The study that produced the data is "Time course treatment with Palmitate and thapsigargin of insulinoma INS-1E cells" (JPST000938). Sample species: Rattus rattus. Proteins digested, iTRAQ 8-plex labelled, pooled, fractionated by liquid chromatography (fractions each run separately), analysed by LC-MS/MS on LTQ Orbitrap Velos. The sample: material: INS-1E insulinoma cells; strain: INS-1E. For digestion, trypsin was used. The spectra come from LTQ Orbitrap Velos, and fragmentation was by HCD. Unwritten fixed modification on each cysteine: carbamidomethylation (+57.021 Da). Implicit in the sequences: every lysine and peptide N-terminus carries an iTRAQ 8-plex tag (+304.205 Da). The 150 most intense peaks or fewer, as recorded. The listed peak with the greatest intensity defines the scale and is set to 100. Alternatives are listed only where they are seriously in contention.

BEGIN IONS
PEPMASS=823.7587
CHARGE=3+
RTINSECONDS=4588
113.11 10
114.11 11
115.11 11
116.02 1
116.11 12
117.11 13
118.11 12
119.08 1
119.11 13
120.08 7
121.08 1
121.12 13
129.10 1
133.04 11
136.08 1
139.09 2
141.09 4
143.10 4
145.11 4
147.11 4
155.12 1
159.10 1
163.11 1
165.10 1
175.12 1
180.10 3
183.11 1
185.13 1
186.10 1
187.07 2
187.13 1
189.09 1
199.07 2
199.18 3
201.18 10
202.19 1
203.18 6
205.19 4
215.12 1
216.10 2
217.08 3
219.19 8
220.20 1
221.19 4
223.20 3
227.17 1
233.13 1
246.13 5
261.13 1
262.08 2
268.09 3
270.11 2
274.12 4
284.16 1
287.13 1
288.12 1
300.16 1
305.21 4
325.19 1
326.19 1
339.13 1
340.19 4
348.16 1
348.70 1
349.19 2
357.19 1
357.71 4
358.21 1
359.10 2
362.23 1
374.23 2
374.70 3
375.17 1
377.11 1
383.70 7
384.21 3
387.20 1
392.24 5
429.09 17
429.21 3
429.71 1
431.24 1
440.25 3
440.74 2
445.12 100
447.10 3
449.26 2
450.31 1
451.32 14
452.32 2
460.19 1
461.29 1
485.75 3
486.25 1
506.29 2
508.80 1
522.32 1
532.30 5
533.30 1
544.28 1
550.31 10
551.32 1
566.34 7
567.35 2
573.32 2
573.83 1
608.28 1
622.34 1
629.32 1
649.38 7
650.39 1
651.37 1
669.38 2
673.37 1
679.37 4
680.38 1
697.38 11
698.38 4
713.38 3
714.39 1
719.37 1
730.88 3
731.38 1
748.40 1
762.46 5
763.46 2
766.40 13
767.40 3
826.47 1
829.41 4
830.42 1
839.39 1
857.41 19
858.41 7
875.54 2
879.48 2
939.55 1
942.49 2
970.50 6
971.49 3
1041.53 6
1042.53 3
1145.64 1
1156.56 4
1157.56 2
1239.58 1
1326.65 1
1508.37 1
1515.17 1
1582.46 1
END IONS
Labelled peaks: 451.32 y1 +K, 566.34 y2 +D, 713.38 y3 +M[Oxidation], 357.19 y3^2+, 826.47 y4 +L, 939.55 y5 +L, 392.24 b1 +S, 449.26 b2 +G, 550.31 b3 +T, 697.38 b4 +F, 857.41 b5 +C, 970.50 b6 +L, 1041.53 b7 +A, 1156.56 b8 +D, 649.38 y3-64, 325.19 y3-64^2+, 762.46 y4-64, 875.54 y5-64, 532.30 b3-18, 679.37 b4-18, 839.39 b5-18, 1239.58 b9-18, 522.32 a3, 669.38 a4, 829.41 a5, 942.49 a6, 270.11 ADT-18 internal, 288.12 ADT internal, 300.16 LAD internal, 359.10 DTC-18 internal, 375.17 TCL internal, 377.11 DTC internal, 387.20 CLL internal, 460.19 CLAD internal, 133.04 immonium C(cam), 305.21 cleaved tag, 113.11 reporter ion, 114.11 reporter ion, 115.11 reporter ion, 116.11 reporter ion, 117.11 reporter ion, 118.11 reporter ion, 119.11 reporter ion, 121.12 reporter ion, 452.32 y1 iso1, 533.30 b3-18 iso1, 551.32 b3 iso1, 567.35 y2 iso1, 650.39 y3-64 iso1, 680.38 b4-18 iso1, 698.38 b4 iso1, 714.39 y3 iso1, 763.46 y4-64 iso1, 830.42 a5 iso1, 858.41 b5 iso1, 971.49 b6 iso1, 1042.53 b7 iso1, 1157.56 b8 iso1
Rank 1: SGTFCLADTCLLLM[Oxidation]DK (prob. 99%)
Modified residues: oxidation on M14
Molecular formula: C92[13C]14H177N25[15N]2O33S3
Theoretical neutral mass: 2468.2575 Da
Precursor error: -1.3 ppm
Share of listed intensity explained: 46%
Bonds covered: 13 of 15
Residues whose order the peaks leave open: T9-L11